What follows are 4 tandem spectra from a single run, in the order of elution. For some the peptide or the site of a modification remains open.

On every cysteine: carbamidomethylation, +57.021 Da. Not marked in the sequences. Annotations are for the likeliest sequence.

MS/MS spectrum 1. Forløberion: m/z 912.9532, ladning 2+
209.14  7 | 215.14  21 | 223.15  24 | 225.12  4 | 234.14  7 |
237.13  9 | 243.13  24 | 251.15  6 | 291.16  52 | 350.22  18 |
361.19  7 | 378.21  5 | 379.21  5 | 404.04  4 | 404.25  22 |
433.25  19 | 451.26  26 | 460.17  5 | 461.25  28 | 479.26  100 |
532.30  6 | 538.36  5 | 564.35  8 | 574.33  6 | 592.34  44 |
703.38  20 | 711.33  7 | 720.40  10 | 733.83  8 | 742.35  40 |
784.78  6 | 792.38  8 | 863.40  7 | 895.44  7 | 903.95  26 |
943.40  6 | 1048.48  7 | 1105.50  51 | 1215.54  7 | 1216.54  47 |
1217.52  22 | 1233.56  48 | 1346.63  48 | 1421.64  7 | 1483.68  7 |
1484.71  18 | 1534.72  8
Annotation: [(209.14, "internal-VH-CO"), (215.14, "a2+"), (223.15, "internal-HL-CO"), (225.12, "b2-H2O+"), (234.14, "y2+"), (237.13, "internal-VH"), (243.13, "b2+"), (251.15, "internal-HL"), (291.16, "y3+"), (350.22, "internal-IVH"), (379.21, "internal-HLQ"), (404.25, "y4+"), (451.26, "a4+"), (461.25, "b4-H2O+"), (479.26, "b4+"), (532.30, "y5+"), (564.35, "a5+"), (574.33, "b5-H2O+"), (592.34, "b5+"), (703.38, "y7+"), (711.33, "b13++"), (720.40, "b6+"), (733.83, "y14-NH3++"), (742.35, "y14++"), (863.40, "y8+"), (903.95, "precursor-H2O++"), (1048.48, "y10+"), (1105.50, "y11+"), (1215.54, "y12-H2O+"), (1216.54, "y12-NH3+"), (1233.56, "y12+"), (1346.63, "y13+"), (1421.64, "b13+"), (1483.68, "y14+"), (1534.72, "b14+")]
Top hit: EIVHLQGGQCGNQIGSK
How sure: 75%

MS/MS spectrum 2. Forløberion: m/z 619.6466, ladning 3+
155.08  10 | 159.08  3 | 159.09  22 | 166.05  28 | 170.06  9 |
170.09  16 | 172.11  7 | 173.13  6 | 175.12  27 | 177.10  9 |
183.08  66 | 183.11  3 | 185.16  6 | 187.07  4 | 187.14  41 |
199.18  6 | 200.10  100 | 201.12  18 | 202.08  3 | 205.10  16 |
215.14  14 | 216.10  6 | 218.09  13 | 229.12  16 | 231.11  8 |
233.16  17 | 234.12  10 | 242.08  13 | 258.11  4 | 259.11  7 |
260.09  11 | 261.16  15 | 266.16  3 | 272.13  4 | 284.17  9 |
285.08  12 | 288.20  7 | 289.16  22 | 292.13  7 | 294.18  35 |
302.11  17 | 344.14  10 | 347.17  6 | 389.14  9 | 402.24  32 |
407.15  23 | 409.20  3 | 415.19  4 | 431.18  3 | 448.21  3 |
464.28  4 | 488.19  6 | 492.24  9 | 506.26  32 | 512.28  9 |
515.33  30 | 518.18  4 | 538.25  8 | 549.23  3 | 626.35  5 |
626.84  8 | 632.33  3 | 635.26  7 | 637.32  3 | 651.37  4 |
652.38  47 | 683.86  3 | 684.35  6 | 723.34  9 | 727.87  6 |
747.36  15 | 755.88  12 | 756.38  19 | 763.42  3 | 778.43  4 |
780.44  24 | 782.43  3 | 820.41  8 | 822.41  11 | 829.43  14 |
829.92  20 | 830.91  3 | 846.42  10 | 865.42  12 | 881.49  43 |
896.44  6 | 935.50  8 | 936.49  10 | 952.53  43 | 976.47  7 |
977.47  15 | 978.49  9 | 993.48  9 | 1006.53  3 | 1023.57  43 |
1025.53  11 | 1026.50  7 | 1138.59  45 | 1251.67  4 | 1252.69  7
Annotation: [(172.11, "a2+"), (175.12, "y1+"), (177.10, "internal-FG-CO"), (183.08, "b2-NH3+"), (187.07, "internal-DA"), (200.10, "b2+"), (201.12, "internal-DL-CO"), (205.10, "internal-FG"), (229.12, "internal-DL"), (242.08, "internal-GSD-H2O"), (258.11, "internal-DAA"), (260.09, "internal-GSD"), (272.13, "y2-NH3+"), (289.16, "y2+"), (292.13, "internal-FGS"), (344.14, "internal-DLD"), (347.17, "b3+"), (402.24, "y3+"), (407.15, "internal-FGSD"), (431.18, "internal-SDLD"), (512.28, "y9++"), (515.33, "y4+"), (652.38, "y5+"), (683.86, "y12++"), (747.36, "y14-NH3++"), (755.88, "y14++"), (756.38, "y14++ isotope"), (763.42, "y6-NH3+"), (780.44, "y6+"), (820.41, "y15-H2O++"), (881.49, "y7+"), (935.50, "y8-NH3+"), (936.49, "y8-NH3+ isotope"), (952.53, "y8+"), (1006.53, "y9-NH3+"), (1023.57, "y9+"), (1138.59, "y10+"), (1251.67, "y11+")]
Top hit: AQFGSDLDAATQHLLNR
How sure: 99%
Mods: none
Mass error: +0.2 ppm

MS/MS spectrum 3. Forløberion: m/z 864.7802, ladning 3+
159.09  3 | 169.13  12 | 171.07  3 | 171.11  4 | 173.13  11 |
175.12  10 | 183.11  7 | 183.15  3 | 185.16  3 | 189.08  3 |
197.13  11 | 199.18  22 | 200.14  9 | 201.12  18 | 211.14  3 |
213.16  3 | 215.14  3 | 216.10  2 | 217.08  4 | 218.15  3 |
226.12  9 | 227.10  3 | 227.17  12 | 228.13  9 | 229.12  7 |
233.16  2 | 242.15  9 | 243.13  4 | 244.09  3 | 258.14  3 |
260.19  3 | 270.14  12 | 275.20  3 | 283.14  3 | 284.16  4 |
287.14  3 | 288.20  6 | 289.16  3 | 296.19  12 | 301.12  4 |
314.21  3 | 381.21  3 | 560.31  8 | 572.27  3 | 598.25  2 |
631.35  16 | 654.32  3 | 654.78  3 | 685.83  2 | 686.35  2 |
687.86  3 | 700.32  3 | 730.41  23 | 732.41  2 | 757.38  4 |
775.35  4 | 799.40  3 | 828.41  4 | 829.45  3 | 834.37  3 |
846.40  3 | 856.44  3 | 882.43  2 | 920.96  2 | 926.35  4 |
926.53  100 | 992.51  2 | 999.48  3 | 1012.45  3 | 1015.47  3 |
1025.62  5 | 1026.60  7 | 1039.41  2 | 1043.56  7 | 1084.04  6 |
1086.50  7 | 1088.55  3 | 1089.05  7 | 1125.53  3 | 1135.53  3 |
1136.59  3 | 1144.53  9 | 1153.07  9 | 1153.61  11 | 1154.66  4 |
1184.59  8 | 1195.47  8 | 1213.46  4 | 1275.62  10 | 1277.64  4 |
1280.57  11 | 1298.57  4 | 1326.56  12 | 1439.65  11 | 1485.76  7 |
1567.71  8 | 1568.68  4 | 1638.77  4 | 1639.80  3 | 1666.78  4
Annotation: [(171.07, "b2-H2O+"), (175.12, "y1+"), (189.08, "b2+"), (228.13, "internal-VAG"), (258.14, "internal-GTV"), (270.14, "b3-H2O+"), (289.16, "y2+"), (296.19, "internal-SLL-H2O"), (314.21, "internal-SLL"), (926.35, "b8+"), (926.53, "y9+"), (1025.62, "y10+"), (1039.41, "b9+"), (1088.55, "y20++"), (1089.05, "y20++ isotope"), (1153.07, "y21++"), (1195.47, "b11-H2O+"), (1213.46, "b11+"), (1326.56, "b12+"), (1439.65, "b13+"), (1567.71, "b14+"), (1638.77, "a15+"), (1666.78, "b15+")]
Top hit: TSVEDQDELSSLLQVPIVAGTVNR with a sodium ion in place of a proton (+21.982 Da); the site is not settled
How sure: 40%

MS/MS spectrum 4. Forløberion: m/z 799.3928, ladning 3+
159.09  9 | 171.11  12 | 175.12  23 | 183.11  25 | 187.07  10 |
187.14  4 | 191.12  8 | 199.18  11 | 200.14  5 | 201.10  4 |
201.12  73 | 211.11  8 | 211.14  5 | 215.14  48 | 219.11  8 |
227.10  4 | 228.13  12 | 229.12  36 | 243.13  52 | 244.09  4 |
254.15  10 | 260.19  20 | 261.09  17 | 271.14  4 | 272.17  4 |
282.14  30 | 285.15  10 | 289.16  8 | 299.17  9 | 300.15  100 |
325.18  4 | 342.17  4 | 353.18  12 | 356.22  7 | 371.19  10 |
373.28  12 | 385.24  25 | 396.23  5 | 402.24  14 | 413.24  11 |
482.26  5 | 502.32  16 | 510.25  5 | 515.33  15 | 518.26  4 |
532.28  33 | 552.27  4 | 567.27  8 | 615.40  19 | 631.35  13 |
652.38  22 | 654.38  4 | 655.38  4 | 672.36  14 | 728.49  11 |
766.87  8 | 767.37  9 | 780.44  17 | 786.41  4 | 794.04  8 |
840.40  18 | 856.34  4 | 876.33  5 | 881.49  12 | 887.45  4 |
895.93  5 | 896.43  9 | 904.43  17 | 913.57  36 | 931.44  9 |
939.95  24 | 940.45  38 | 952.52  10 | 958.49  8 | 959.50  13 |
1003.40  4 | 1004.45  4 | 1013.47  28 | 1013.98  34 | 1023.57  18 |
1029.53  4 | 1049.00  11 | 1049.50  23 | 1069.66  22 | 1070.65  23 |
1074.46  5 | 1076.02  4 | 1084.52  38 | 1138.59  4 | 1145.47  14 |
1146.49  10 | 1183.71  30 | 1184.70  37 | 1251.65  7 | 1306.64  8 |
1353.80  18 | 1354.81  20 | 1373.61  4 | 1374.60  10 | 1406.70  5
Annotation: [(175.12, "y1+"), (201.12, "a2+"), (211.11, "b2-H2O+"), (229.12, "b2+"), (282.14, "b3-H2O+"), (289.16, "y2+"), (300.15, "b3+"), (353.18, "b4-H2O+"), (371.19, "b4+"), (402.24, "y3+"), (515.33, "y4+"), (518.26, "b5+"), (652.38, "y5+"), (766.87, "y14++"), (767.37, "y14++ isotope"), (780.44, "y6+"), (840.40, "y15++"), (881.49, "y7+"), (895.93, "y16-NH3++"), (896.43, "y16-NH3++ isotope"), (904.43, "y16++"), (931.44, "y17-NH3++"), (939.95, "y17++"), (940.45, "y17++ isotope"), (952.52, "y8+"), (1023.57, "y9+"), (1049.00, "y19++"), (1049.50, "y19++ isotope"), (1084.52, "y20++"), (1138.59, "y10+"), (1145.47, "b11+")]
Top hit: EVAAFAQFGSDLDAATQHLLNR with a sodium ion in place of a proton (+21.982 Da) (unlocalised)
How sure: 90%

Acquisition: Cleaved with trypsin. Precursors were fragmented using HCD; instrument: Q Exactive.